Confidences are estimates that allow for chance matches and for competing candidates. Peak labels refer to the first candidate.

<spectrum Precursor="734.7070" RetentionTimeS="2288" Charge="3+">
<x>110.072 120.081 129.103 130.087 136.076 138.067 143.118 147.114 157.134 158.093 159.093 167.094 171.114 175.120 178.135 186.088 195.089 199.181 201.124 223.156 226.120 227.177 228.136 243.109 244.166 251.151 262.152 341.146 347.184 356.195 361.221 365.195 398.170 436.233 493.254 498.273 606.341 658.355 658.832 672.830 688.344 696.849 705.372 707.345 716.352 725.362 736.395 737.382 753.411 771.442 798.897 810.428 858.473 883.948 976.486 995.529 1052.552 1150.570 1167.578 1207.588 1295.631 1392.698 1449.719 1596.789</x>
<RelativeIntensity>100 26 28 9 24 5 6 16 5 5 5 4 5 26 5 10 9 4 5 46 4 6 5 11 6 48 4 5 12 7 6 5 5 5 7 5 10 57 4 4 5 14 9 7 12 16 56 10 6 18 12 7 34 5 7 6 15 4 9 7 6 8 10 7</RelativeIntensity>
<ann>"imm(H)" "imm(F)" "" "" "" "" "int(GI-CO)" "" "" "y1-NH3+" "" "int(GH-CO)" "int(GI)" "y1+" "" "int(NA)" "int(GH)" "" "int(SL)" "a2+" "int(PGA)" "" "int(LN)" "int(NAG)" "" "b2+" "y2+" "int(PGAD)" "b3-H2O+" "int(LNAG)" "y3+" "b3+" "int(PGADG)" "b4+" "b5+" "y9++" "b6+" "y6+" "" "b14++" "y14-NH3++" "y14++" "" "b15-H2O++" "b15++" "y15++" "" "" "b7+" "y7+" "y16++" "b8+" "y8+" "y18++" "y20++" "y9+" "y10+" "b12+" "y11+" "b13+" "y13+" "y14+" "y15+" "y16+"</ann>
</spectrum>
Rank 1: HLNAGIFGPGADGHSLPAEVSR
How sure: 99%
Modifications: none; Matched intensity: 77%; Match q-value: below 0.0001; Neutral mass: 2201.099 Da; Residues the ladder does not order: H1-L2, G10-A11, P17-E19

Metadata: The digestion used trypsin. Note that fragmentation was by HCD.